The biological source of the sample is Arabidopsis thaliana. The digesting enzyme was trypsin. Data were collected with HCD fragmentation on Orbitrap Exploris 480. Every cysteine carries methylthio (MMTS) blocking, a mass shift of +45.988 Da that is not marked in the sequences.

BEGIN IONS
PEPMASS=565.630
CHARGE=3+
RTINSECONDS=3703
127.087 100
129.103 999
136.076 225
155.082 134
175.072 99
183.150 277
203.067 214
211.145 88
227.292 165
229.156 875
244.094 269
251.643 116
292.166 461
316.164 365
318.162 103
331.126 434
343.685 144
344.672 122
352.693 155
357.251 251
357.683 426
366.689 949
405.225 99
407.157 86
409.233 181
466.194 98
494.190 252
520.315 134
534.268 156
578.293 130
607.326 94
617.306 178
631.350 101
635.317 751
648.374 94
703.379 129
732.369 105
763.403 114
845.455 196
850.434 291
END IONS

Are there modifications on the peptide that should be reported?
No reportable modification.

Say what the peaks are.
229.156 = y2 +PL; 357.251 = y3 +K; 520.315 = y4 +Y; 648.374 = y5 +Q; 763.403 = y6 +D; 850.434 = y7 +S; 155.082 = b2 +GP; 405.225 = b4 +LH; 534.268 = b5 +E; 635.317 = b6 +T; 318.162 = b6^2+; 732.369 = b7 +P; 366.689 = b7^2+; 845.455 = b8 +I; 211.145 = y2-18; 631.350 = y5-17; 617.306 = b6-18; 357.683 = b7-18^2+; 127.087 = a2; 607.326 = a6; 175.072 = SD-28 internal; 203.067 = SD internal; 244.094 = DQ internal; 292.166 = YK internal; 331.126 = SDQ internal; 407.157 = DQY internal; 494.190 = SDQY internal; 578.293 = PLHET internal; 136.076 = Y immonium

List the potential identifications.
GPLHETPISDQYKPL [almost certain, 99%]

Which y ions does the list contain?
y2, y3, y4, y5, y6 and y7.